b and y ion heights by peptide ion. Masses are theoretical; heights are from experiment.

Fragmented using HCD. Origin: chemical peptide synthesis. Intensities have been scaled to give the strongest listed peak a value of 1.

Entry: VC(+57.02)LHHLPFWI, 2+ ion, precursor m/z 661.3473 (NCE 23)
1) [132.1019, 0.07] y1
2) [260.1064, 0.08] b2
3) [318.1812, 0.37] y2
4) [465.2496, 0.07] y3
5) [502.7604, 0.25] b8^2+
6) [510.2493, 0.07] b4
7) [562.3024, 0.35] y4
8) [595.8000, 1.00] b9^2+
9) [611.8131, 0.07] y9^2+
10) [647.3082, 0.07] b5
11) [675.3865, 0.05] y5
12) [760.3923, 0.63] b6
13) [857.4451, 0.05] b7
14) [1004.5135, 0.64] b8
15) [1062.5884, 0.09] y8
16) [1190.5928, 0.08] b9

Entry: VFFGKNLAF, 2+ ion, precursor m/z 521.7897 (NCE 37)
1) [166.0863, 1.00] y1
2) [237.1234, 0.18] y2
3) [247.1441, 0.62] b2
4) [394.2125, 0.04] b3
5) [451.2340, 0.04] b4
6) [464.2504, 0.03] y4
7) [579.3289, 0.05] b5
8) [592.3453, 0.08] y5
9) [649.3668, 0.26] y6
10) [693.3719, 0.20] b6
11) [796.4352, 0.25] y7
12) [806.4559, 0.11] b7
13) [877.4930, 0.02] b8
14) [943.5036, 0.04] y8

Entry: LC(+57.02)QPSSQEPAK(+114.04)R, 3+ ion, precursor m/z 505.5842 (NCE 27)
1) [175.1190, 0.04] y1
2) [274.1220, 0.16] b2
3) [293.1770, 0.38] y4^2+
4) [402.1806, 0.15] b3
5) [417.2568, 0.03] y2
6) [421.7276, 0.01] y6^2+
7) [465.2436, 0.02] y7^2+
8) [488.2939, 0.05] y3
9) [499.2333, 0.03] b4
10) [508.7596, 0.02] y8^2+
11) [557.2860, 0.29] y9^2+
12) [585.3467, 1.00] y4
13) [586.2654, 0.05] b5
14) [621.3153, 0.03] y10^2+
15) [673.2974, 0.04] b6
16) [701.3306, 0.05] y11^2+
17) [714.3893, 0.17] y5
18) [801.3560, 0.10] b7
19) [842.4479, 0.03] y6
20) [929.4799, 0.02] y7
21) [930.3986, 0.03] b8
22) [1016.5120, 0.02] y8
23) [1113.5647, 0.03] y9

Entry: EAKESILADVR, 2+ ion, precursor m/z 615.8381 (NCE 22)
1) [274.1874, 1.00] y2
2) [460.2514, 0.17] y4
3) [515.7982, 0.50] y9^2+
4) [551.3168, 0.33] y10^2+
5) [573.3355, 0.33] y5
6) [773.4516, 0.50] y7
7) [902.4942, 0.50] y8
8) [957.4888, 0.67] b9

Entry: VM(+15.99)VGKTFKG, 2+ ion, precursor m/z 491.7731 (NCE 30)
1) [204.1343, 0.21] y2
2) [247.1111, 0.75] b2
3) [346.1795, 0.10] b3
4) [351.2027, 0.06] y3
5) [368.7213, 0.07] y7^2+
6) [403.2010, 0.03] b4
7) [442.2390, 0.67] y8^2+
8) [452.2504, 0.13] y4
9) [454.2571, 0.13] b8^2+
10) [580.3453, 0.05] y5
11) [632.3436, 0.03] b6
12) [637.3668, 0.48] y6
13) [736.4352, 1.00] y7
14) [779.4120, 0.07] b7
15) [883.4706, 0.15] y8

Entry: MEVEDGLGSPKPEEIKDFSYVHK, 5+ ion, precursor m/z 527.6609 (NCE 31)
1) [147.1128, 0.42] y1
2) [261.0904, 0.69] b2
3) [284.1717, 0.38] y2
4) [360.1588, 0.20] b3
5) [379.5415, 0.03] y9^3+
6) [383.2401, 0.13] y3
7) [390.7056, 0.03] y6^2+
8) [448.2191, 0.09] y7^2+
9) [489.2014, 0.13] b4
10) [497.9208, 0.07] y12^3+
11) [512.2665, 0.21] y8^2+
12) [540.6191, 0.03] y13^3+
13) [546.3035, 0.10] y4
14) [568.8086, 0.26] y9^2+
15) [572.2712, 0.09] b11^2+
16) [572.9700, 0.44] y14^3+
17) [601.9807, 0.17] y15^3+
18) [604.2283, 0.11] b5
19) [620.9879, 0.62] y16^3+
20) [633.3355, 0.20] y5
21) [658.6826, 0.03] y17^3+
22) [661.2498, 0.43] b6
23) [677.6897, 0.09] y18^3+
24) [697.8512, 0.07] y11^2+
25) [716.0320, 0.17] y19^3+
26) [746.3776, 1.00] y12^2+
27) [759.0462, 0.16] y20^3+
28) [780.4039, 0.24] y6
29) [858.9514, 0.20] y14^2+
30) [895.4308, 0.46] y7
31) [902.4674, 0.03] y15^2+
32) [930.9781, 0.08] y16^2+
33) [1023.5258, 0.11] y8
34) [1265.6525, 0.03] y10

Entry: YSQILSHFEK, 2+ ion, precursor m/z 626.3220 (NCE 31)
1) [147.1128, 0.14] y1
2) [251.1026, 0.19] b2
3) [276.1554, 0.07] y2
4) [379.1612, 0.28] b3
5) [380.7030, 0.02] y6^2+
6) [423.2238, 0.19] y3
7) [437.2451, 0.02] y7^2+
8) [501.2744, 0.09] y8^2+
9) [544.7904, 0.31] y9^2+
10) [560.2827, 0.24] y4
11) [605.3293, 0.02] b5
12) [647.3148, 0.61] y5
13) [760.3988, 1.00] y6
14) [829.4203, 0.03] b7
15) [873.4828, 0.78] y7
16) [976.4887, 0.03] b8
17) [1001.5414, 0.22] y8
18) [1088.5735, 0.28] y9
19) [1105.5312, 0.08] b9

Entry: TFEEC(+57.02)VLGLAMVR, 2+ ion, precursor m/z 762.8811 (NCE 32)
1) [175.1190, 0.23] y1
2) [249.1234, 0.59] b2
3) [274.1874, 0.09] y2
4) [378.1660, 0.21] b3
5) [405.2278, 0.14] y3
6) [476.2650, 0.31] y4
7) [507.2086, 0.09] b4
8) [589.3490, 0.15] y5
9) [646.3705, 1.00] y6
10) [667.2392, 0.04] b5
11) [759.4545, 0.94] y7
12) [766.3076, 0.02] b6
13) [858.5229, 0.37] y8
14) [1018.5536, 0.44] y9
15) [1147.5962, 0.35] y10
16) [1276.6388, 0.35] y11